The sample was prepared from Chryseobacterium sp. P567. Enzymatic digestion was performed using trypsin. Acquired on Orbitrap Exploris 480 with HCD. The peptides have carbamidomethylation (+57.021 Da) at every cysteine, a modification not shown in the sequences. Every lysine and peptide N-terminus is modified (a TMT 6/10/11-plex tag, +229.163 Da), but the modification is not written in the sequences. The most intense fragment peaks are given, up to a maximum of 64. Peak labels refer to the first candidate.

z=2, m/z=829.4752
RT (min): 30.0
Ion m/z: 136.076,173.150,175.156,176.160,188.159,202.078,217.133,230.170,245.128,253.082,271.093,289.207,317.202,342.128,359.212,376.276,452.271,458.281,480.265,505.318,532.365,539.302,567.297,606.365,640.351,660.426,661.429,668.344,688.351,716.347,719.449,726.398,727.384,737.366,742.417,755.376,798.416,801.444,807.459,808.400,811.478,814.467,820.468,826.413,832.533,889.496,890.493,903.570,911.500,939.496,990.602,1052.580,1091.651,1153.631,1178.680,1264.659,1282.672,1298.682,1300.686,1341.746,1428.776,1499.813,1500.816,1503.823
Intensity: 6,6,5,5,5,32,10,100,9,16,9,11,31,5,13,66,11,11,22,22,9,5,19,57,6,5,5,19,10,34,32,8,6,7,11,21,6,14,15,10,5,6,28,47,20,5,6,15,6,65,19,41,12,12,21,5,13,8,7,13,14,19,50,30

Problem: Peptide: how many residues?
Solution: 11 residues.

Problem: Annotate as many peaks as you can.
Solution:
- 376.276: y1 +K
- 505.318: y2 +E
- 606.365: y3 +T
- 719.449: y4 +I
- 832.533: y5 +L
- 903.570: y6 +A
- 990.602: y7 +S
- 1091.651: y8 +T
- 1178.680: y9 +S
- 1341.746: y10 +Y
- 317.202: b1 +S
- 480.265: b2 +Y
- 567.297: b3 +S
- 668.344: b4 +T
- 755.376: b5 +S
- 826.413: b6 +A
- 939.496: b7 +L
- 1052.580: b8 +I
- 1153.631: b9 +T
- 1282.672: b10 +E
- 737.366: b5-H2O
- 808.400: b6-H2O
- 1264.659: b10-H2O
- 289.207: a1
- 452.271: a2
- 539.302: a3
- 640.351: a4
- 727.384: a5
- 798.416: a6
- 911.500: a7
- 820.468: p-H2O^2+
- 136.076: immonium Y
- 230.170: whole tag

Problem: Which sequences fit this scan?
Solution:
1. SYSTSALITEK: 0.99

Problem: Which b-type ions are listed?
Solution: b1, b2, b3, b4, b5, b6, b7, b8, b9 and b10.

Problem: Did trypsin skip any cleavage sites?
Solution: None present.